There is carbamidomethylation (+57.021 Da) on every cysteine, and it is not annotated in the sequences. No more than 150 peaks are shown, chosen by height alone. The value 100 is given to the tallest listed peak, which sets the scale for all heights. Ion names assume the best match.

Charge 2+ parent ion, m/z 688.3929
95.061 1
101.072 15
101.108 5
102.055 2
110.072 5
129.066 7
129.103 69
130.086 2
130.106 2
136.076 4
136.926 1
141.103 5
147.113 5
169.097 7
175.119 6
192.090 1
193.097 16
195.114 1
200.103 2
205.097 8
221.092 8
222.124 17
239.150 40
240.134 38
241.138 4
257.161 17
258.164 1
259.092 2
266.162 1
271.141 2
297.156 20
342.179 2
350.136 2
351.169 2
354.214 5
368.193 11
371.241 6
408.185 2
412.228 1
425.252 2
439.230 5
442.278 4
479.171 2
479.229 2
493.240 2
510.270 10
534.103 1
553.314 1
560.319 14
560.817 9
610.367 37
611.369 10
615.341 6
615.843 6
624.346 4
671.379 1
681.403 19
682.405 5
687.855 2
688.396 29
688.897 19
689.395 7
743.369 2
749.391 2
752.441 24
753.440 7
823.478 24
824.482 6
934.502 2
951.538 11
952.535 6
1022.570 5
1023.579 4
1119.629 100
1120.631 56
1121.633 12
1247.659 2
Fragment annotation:
ion	m/z
y1 +R	175.12
y3 +PV	371.24
y4 +A	442.28
y6 +PA	610.37
y7 +A	681.40
y8 +A	752.44
y9 +A	823.48
y10 +Q	951.54
y11 +A	1022.57
y12 +P	1119.63
y12^2	560.32
b2 +KQ	257.16
b3 +P	354.21
b4 +A	425.25
b5 +Q	553.31
b6 +A	624.35
b10	934.50
b2-H2O	239.15
b2-NH3	240.13
b8-NH3	749.39
a1	101.11
precursor^2	688.40
internal PA-CO	141.10
internal PA	169.10
internal AQ	200.10
internal AQA	271.14
internal QPA	297.16
internal AQAA	342.18
internal PAQA	368.19
internal PAQAA	439.23
internal PAQAAA	510.27
immonium Q	101.07
b2-NH3 M+1	241.14
b2 M+1	258.16
y12^2 M+1	560.82
y6 M+1	611.37
y7 M+1	682.41
precursor^2 M+1	688.90
precursor^2 M+2	689.40
y8 M+1	753.44
y9 M+1	824.48
y10 M+1	952.54
y11 M+1	1023.58
y12 M+1	1120.63
y12 M+2	1121.63
Top candidate: KQPAQAAAPAAPVR [confident, 99%]
Modifications: none | Elemental formula: C60H102N20O17 | Calculated monoisotopic mass: 1374.7732 Da | Explained intensity: 77% | Bonds covered: 10 of 13

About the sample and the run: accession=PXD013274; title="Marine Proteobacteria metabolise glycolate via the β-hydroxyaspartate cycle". Origin (species): Paracoccus denitrificans PD1222. Conditions of this sample: strain: PD1222; material: cells; time: mid-exponential phase; extract: SDS lysate, tryptic peptides (SP3). Protease used: trypsin. The mass spectrometer used for acquisition was Q Exactive.